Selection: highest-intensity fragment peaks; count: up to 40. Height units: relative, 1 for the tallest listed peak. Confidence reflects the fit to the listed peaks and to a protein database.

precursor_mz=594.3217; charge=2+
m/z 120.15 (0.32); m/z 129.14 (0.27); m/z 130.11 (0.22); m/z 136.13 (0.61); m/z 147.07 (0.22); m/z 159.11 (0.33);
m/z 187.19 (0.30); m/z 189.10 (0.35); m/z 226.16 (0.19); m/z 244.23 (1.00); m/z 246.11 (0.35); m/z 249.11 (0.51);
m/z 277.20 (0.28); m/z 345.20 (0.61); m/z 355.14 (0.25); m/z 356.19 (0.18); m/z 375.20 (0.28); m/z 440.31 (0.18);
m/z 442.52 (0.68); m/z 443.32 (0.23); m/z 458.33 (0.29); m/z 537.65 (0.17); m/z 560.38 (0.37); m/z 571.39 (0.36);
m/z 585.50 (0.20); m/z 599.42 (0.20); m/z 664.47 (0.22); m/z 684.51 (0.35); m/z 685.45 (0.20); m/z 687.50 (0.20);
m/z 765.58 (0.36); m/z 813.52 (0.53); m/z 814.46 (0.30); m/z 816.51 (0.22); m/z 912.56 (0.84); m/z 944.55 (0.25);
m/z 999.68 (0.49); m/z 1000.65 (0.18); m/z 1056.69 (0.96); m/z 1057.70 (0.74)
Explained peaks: y1 +K at 147.07, y2 +P at 244.23, y3 +T at 345.20, y4 +L at 458.33, y5 +I at 571.39, y6 +L at 684.51, y7 +E at 813.52, y9 +GE at 999.68, y10 +G at 1056.69, b2 +MG at 189.10, b3 +G at 246.11, b4 +E at 375.20, b9 at 944.55, y1-H2O at 129.14, y2-H2O at 226.16, y4-H2O at 440.31, y5-H2O(2+) at 277.20, precursor-H2O(2+) at 585.50, y6 iso1 at 685.45, y7 iso1 at 814.46, y9 iso1 at 1000.65, y10 iso1 at 1057.70
First choice: MGGEELILTPK
Conf.: very high
Modifications: none
Calculated monoisotopic mass: 1186.6268 Da
Precursor error: +1.8 ppm
Matched intensity: 58%
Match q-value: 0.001
Observed mass: 1186.629 Da

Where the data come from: Digested with trypsin. Note that the data were acquired on Orbitrap Fusion with HCD fragmentation. Expect fragment mass errors of up to 0.5 m/z.